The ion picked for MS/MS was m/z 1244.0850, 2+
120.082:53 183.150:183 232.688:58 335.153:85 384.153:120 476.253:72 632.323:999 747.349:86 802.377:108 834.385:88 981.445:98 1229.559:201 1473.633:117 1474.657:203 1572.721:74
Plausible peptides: {"[-17.0265]-QPPIGPNDLVDETFFSDPSLC[+57.0215]R": 0.90}
Matched intensity: 83%; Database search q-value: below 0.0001; Protein: NAD-dependent epimerase/dehydratase domain-containing protein (At1g09490, A0A178WBP0); Residues the ladder does not order: Q1-G5, P6-D8, D11-E12, T13-F14, P18-L20, C21-R22
Assignments: immonium F = 120.08 | y(2) = 335.15 | internal GPND = 384.15 | b(5) = 476.25 | y(5) = 632.32 | y(6) = 747.35 | b(8) = 802.38 | y(7) = 834.39 | y(8) = 981.45 | y(10) = 1229.56 | y(12) = 1473.63 | y(13) = 1572.72

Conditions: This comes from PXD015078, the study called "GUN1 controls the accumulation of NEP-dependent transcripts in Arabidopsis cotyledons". Sampled organism(s): Arabidopsis thaliana. The sample: strain: Col-0; genotype: wild type; material: seedlings (cotyledons); treatment: lincomycin; time: 6 days after sowing; extract: soluble protein fraction. The protease here was trypsin. Tandem mass spectra were obtained on Q Exactive.